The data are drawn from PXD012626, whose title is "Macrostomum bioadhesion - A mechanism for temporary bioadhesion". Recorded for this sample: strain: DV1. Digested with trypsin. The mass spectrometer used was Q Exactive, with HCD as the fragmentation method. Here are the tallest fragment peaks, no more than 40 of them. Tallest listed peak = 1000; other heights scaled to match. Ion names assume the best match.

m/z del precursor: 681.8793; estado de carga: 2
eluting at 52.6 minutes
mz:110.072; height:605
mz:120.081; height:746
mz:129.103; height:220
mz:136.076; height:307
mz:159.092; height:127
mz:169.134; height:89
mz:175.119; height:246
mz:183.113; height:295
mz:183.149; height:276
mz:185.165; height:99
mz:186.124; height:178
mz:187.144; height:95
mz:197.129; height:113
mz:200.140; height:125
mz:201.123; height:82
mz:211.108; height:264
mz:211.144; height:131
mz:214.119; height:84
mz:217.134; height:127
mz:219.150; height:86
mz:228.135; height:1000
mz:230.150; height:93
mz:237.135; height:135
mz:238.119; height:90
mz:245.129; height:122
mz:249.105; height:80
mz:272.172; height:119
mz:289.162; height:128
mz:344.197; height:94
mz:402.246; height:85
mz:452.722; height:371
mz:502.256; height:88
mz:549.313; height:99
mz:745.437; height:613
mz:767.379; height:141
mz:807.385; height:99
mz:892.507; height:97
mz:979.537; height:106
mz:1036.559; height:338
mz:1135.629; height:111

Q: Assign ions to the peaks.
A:
175.119 → y1
289.162 → y3
402.246 → y4
549.313 → y5
745.437 → y7
892.507 → y8
979.537 → y9
1036.559 → y10
1135.629 → y11
228.135 → b2
211.108 → b2-NH3
200.140 → a2
169.134 → PV-CO internal
186.124 → NV-CO internal
197.129 → PV internal
214.119 → NV internal
217.134 → FP-CO internal
245.129 → FP internal
344.197 → FPV internal
120.081 → imm(F)

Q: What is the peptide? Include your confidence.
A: LNVGSFPVFLGGR
Reliability: 99%
Alternatives: none close